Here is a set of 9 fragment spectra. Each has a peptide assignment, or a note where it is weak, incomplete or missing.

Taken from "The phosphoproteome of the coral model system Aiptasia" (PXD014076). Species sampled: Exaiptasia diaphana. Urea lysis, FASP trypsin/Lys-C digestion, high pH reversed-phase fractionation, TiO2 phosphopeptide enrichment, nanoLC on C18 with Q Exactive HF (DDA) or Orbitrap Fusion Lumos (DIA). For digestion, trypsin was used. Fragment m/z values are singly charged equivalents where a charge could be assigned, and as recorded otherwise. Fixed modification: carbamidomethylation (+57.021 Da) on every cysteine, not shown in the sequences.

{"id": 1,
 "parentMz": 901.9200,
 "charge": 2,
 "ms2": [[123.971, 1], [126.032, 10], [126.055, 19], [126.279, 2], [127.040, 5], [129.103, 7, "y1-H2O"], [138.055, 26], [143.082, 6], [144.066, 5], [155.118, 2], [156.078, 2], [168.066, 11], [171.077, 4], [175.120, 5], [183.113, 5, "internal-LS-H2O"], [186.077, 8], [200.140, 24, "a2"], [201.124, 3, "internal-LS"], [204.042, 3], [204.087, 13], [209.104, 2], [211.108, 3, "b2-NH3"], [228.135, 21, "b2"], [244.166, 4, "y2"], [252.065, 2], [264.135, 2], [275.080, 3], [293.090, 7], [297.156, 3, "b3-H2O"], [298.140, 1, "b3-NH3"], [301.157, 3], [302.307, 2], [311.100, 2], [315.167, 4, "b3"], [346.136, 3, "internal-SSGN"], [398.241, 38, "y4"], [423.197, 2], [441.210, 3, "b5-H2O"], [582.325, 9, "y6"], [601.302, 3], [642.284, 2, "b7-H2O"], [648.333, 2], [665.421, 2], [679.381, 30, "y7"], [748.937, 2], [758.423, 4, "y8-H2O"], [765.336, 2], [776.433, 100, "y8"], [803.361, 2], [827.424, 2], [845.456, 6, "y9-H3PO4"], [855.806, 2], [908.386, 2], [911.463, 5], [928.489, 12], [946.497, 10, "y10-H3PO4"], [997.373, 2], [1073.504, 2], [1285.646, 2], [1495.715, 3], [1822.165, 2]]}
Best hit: NLSSGNSVTS(ph)PPPSPGPK
ID confidence: highly likely, 95%
Alternative assignments: none
PTMs: phosphorylation on S10
Calculated mass: 1801.8248 Da
Protein's organism: Exaiptasia diaphana

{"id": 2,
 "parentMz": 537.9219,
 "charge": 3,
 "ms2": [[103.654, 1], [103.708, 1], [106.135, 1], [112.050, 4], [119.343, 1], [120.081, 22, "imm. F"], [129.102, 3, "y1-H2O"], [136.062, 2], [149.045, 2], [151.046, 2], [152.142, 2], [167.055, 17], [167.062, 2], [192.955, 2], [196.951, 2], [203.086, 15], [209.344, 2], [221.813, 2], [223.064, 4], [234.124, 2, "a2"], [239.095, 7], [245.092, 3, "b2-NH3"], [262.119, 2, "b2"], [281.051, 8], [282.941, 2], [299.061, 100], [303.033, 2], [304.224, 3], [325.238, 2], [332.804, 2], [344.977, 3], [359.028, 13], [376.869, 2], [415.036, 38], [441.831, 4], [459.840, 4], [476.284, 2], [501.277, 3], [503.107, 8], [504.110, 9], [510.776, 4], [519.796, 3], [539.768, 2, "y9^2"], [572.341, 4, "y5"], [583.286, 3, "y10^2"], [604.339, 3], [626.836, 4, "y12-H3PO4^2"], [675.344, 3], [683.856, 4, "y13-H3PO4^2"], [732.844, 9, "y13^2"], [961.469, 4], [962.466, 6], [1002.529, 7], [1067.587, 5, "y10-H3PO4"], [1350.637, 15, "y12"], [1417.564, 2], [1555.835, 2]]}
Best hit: FNGQSPNKS(ph)PVTQK
ID confidence: highly likely, 85%
Alternative assignments: something unlisted, less likely, 15%
PTMs: phosphorylation on S9
Calculated mass: 1610.7454 Da
Protein's organism: Exaiptasia diaphana

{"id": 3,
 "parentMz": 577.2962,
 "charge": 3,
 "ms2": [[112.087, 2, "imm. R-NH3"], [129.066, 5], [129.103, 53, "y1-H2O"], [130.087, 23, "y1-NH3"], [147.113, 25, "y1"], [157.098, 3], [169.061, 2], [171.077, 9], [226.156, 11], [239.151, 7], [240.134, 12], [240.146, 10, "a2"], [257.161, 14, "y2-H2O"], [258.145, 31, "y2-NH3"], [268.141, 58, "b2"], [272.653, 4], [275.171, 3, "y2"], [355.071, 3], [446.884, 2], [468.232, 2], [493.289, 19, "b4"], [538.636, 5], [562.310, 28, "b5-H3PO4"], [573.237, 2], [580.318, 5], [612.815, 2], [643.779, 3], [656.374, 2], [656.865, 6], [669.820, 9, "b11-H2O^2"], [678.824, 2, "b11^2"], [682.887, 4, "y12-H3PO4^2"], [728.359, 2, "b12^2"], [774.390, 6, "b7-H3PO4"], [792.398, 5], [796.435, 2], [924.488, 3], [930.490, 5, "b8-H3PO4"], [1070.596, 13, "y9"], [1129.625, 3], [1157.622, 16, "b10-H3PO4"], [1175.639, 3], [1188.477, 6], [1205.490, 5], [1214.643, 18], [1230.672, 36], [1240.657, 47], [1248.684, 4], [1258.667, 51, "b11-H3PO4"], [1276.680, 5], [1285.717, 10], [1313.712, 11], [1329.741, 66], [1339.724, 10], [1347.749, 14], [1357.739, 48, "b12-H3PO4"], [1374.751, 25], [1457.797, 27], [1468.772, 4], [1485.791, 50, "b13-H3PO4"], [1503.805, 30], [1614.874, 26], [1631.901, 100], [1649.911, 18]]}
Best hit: (pyro)-QRPKS(ph)PDRVQTVQK
ID confidence: highly likely, 95%
Alternative assignments: none
PTMs: cyclisation to pyroglutamate on the N-terminus and phosphorylation on S5
Calculated mass: 1728.8672 Da

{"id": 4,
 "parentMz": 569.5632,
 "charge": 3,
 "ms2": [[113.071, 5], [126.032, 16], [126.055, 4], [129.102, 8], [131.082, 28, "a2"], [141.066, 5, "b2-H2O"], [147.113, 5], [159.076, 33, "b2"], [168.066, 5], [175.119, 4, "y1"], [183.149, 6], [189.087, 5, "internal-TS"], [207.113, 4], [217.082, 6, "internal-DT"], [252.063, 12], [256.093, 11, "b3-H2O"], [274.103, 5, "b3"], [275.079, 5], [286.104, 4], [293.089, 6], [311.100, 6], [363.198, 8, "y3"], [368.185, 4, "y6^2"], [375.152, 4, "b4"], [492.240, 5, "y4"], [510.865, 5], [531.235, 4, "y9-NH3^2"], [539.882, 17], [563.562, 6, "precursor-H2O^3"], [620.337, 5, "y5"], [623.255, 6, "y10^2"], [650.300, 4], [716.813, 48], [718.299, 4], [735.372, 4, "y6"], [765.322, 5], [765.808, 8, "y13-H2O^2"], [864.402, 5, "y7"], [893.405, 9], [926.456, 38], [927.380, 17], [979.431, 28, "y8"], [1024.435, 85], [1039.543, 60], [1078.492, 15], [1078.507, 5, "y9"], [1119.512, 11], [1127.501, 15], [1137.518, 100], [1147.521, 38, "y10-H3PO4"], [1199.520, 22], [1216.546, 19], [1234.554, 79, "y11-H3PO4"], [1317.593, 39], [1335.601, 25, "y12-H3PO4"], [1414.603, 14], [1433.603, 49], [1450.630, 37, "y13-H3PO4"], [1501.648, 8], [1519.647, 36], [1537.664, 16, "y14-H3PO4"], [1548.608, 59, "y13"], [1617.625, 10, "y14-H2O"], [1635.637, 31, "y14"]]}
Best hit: ASDTSS(ph)VDEDKETSR
ID confidence: highly likely, 95%
Alternative assignments: none
PTMs: phosphorylation on S6
Calculated mass: 1705.6680 Da

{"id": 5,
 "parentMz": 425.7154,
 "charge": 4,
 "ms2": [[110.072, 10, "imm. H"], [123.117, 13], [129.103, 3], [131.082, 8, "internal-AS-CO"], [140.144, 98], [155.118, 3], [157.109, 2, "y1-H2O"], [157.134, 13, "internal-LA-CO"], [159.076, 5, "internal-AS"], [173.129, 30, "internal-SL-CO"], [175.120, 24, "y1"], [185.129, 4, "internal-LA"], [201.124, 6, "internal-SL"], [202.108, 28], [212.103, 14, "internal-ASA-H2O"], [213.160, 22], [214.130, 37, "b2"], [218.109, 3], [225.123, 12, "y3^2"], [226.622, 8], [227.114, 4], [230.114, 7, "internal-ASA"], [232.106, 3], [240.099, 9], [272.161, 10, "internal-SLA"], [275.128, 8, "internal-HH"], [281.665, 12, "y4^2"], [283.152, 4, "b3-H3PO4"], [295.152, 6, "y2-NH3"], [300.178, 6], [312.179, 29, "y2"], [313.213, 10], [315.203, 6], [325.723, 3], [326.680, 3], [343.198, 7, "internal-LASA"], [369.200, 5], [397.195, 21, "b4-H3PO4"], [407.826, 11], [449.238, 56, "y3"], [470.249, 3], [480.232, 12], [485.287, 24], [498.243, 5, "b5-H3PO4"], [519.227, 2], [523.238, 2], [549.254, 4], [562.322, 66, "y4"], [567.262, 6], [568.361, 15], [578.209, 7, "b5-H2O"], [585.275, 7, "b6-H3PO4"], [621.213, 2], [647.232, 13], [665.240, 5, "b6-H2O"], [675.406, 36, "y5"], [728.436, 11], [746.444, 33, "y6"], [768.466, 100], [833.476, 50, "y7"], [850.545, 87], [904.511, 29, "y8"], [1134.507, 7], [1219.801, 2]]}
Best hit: RGS(ph)NTSLASAIIHHR
ID confidence: almost certain, 98%
Alternative assignments: none
PTMs: phosphorylation on S3
Calculated mass: 1698.8315 Da
Protein's organism: Exaiptasia diaphana

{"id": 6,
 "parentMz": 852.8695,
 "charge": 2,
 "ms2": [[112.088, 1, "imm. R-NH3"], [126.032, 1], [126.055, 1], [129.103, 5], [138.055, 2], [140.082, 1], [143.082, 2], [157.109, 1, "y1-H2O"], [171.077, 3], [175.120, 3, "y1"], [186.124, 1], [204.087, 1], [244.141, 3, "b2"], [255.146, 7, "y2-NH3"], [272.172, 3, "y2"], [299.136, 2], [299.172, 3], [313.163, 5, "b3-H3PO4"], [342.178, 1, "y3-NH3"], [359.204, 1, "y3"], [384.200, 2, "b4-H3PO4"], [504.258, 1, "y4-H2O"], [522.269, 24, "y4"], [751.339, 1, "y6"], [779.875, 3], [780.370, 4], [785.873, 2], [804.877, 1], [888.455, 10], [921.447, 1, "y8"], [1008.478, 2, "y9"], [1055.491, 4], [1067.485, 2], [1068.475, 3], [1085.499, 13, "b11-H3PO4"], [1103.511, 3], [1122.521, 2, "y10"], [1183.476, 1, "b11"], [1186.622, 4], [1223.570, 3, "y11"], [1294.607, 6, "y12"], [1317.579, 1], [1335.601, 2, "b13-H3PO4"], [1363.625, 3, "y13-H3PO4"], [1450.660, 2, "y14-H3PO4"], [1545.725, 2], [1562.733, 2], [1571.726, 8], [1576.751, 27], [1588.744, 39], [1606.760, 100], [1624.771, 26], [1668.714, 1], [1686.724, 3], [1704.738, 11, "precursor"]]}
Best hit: RSS(ph)ATNSAVNDYSPR
ID confidence: almost certain, 98%
Alternative assignments: none
PTMs: phosphorylation on S3
Calculated mass: 1703.7264 Da
Protein's organism: Exaiptasia diaphana

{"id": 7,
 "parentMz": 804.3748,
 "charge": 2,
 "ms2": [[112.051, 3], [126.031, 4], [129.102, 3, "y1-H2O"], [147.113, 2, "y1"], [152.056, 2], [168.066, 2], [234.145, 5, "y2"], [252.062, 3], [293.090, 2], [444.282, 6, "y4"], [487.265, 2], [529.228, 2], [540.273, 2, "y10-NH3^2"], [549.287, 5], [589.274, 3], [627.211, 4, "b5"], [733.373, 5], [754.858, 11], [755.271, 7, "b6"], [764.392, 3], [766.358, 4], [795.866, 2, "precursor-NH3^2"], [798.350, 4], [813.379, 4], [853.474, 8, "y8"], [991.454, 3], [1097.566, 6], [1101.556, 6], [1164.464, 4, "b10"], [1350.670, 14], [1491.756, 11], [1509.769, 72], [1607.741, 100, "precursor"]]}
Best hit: RTSS(ph)DQPPTNPISK
ID confidence: about even, 40%
Alternative assignments: RTS(ph)SDQPPTNPISK, less likely, 30%; RT(ph)SSDQPPTNPISK, less likely, 15%
The site of the modification is ambiguous.
Protein's organism: Exaiptasia diaphana

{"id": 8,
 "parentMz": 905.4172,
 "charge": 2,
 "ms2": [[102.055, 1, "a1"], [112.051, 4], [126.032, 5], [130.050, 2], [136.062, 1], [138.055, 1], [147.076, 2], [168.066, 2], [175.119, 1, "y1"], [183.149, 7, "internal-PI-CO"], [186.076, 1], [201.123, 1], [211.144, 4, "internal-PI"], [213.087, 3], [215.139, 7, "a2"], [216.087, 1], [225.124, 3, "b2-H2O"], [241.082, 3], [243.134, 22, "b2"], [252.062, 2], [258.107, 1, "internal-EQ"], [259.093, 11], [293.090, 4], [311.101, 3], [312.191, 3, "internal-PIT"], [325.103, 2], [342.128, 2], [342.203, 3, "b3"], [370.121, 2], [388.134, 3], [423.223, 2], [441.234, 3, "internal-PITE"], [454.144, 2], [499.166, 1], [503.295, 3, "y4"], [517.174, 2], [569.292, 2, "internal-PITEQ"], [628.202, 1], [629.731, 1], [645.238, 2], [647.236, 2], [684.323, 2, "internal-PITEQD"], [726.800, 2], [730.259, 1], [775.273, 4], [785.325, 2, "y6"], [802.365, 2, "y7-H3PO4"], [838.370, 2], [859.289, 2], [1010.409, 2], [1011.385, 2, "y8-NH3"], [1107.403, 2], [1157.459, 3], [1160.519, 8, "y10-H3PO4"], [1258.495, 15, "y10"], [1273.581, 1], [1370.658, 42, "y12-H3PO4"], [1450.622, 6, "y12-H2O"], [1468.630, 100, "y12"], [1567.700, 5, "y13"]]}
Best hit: ELVPITEQDS(ph)DTNLR
ID confidence: highly likely, 95%
Alternative assignments: none
PTMs: phosphorylation on S10
Calculated mass: 1808.8193 Da

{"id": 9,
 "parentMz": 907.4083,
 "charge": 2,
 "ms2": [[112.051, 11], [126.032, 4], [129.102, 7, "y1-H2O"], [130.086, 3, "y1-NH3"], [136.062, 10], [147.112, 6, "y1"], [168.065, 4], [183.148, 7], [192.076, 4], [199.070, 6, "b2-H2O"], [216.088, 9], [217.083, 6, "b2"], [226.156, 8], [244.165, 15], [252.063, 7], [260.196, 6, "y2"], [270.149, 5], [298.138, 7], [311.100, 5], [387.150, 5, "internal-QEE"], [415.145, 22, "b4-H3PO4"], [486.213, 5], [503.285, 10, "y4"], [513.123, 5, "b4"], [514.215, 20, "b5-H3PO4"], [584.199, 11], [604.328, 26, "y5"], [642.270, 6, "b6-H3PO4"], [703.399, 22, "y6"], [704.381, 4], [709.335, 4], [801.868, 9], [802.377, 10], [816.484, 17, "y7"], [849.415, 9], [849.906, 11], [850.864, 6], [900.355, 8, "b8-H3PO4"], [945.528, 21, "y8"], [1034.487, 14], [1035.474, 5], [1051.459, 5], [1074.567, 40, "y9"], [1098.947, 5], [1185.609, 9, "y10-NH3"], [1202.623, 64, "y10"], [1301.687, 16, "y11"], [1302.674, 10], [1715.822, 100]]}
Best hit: TDS(ph)EVQEEIVTNEIK
ID confidence: highly likely, 85%
Alternative assignments: T(ph)DSEVQEEIVTNEIK, less likely, 10%
The site of the modification is ambiguous.
PTMs: phosphorylation on S3
Calculated mass: 1812.8030 Da
Protein's organism: Exaiptasia diaphana